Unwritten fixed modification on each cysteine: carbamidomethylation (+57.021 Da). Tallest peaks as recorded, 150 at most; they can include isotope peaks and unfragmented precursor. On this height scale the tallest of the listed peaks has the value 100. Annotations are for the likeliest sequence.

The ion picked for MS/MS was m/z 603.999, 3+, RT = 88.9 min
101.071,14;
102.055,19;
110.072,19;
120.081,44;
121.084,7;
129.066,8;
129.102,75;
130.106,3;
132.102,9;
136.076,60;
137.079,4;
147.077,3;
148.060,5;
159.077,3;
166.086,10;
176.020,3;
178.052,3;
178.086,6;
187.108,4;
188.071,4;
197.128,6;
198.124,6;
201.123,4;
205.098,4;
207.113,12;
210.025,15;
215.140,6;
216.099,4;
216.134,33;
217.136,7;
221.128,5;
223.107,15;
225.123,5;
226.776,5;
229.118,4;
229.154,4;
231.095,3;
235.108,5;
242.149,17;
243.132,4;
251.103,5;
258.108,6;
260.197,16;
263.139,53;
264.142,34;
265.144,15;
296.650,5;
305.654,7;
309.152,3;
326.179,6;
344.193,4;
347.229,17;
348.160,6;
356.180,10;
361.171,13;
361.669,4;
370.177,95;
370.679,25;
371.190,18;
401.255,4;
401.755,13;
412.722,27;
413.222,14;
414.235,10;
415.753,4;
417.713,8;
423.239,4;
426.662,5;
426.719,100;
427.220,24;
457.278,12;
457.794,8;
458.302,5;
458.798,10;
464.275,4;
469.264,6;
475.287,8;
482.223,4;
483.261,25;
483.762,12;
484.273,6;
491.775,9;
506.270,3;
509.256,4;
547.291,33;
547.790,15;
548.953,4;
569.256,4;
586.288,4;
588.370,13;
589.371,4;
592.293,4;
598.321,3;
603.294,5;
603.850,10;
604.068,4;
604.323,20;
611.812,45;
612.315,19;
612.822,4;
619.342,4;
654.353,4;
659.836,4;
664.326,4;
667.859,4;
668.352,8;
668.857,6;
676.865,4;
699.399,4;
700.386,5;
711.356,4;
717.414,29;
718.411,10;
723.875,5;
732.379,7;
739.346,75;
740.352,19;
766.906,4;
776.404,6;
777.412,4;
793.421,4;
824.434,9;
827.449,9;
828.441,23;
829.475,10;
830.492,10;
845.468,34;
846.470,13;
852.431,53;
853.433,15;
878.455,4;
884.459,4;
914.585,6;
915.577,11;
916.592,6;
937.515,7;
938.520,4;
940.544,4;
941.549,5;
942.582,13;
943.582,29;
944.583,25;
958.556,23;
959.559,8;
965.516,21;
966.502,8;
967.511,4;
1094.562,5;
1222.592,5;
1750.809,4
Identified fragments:
m/z 426.719: b7++
m/z 370.177: b6++
m/z 739.346: b6
m/z 852.431: b7
m/z 611.812: b10++
m/z 845.468: y7
m/z 216.134: int SK
m/z 547.291: b9++
m/z 717.414: y6
m/z 483.261: b8++
m/z 370.679: b6++ M+1
m/z 427.220: b7++ M+1
m/z 958.556: y8
m/z 828.441: y7-NH3
m/z 965.516: b8
m/z 110.072: imm H
m/z 612.315: b10++ M+1
m/z 102.055: imm E
m/z 740.352: b6 M+1
m/z 371.190: int LQE
m/z 242.149: int LQ
m/z 347.229: y3
m/z 260.197: y2
m/z 853.433: b7 M+1
m/z 547.790: b9++ M+1
m/z 101.071: imm Q
m/z 588.370: y5
m/z 846.470: y7 M+1
m/z 361.171: b6-H2O++
m/z 483.762: b8++ M+1
m/z 457.278: y4-H2O
m/z 414.235: y7-H2O++
m/z 824.434: a7
m/z 132.102: y1
m/z 475.287: y4
m/z 417.713: b7-H2O++
m/z 959.559: y8 M+1
m/z 668.352: b11++
m/z 732.379: b12++
m/z 937.515: a8
m/z 305.654: b5++
m/z 217.136: int SK M+1
m/z 484.273: int EILQ
m/z 198.124: int SK-H2O
m/z 215.140: int EI-CO
m/z 668.857: b11++ M+1
m/z 258.108: int QE
m/z 700.386: y6-NH3
m/z 225.123: int EI-H2O
m/z 723.875: b12-NH3++
m/z 296.650: b5-H2O++
m/z 711.356: a6
m/z 592.293: b5-H2O
m/z 509.256: b4
m/z 659.836: b11-NH3++
m/z 940.544: y8-H2O
m/z 589.371: y5 M+1
m/z 361.669: b6-H2O++ M+1
m/z 938.520: a8 M+1
m/z 699.399: y6-H2O
m/z 423.239: y7++
m/z 216.099: int QS
m/z 612.822: b10++ M+2
m/z 344.193: int QSK
m/z 243.132: int EI
m/z 598.321: p-NH3+++
m/z 231.095: int TE
Call: HRQSTEILQELQSKL 99%
Monoisotopic mass: 1808.9745 Da
Intensity explained: 57%
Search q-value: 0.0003
Neutral mass: 1808.975 Da
Order not fixed by the main ion series: H1-S4

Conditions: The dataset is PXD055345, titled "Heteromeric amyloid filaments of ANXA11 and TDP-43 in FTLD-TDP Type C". Sample source (organism): Homo sapiens. Digest: chymotrypsin. For these measurements the instrument was Q Exactive Plus and fragmentation was done by HCD.